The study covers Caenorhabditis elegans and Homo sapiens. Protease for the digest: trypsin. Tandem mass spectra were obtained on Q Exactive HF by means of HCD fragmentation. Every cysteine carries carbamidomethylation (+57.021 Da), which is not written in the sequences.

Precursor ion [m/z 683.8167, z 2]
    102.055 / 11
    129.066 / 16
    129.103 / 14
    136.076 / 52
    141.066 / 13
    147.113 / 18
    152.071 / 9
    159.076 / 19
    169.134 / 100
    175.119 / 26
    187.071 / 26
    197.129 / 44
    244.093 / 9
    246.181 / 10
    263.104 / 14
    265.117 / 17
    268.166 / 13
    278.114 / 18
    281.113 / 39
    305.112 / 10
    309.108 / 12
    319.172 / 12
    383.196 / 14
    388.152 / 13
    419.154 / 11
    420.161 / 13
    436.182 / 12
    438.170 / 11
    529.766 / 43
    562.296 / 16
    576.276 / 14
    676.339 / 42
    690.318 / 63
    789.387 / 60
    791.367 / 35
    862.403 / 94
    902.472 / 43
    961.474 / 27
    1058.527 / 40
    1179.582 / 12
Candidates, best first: not identified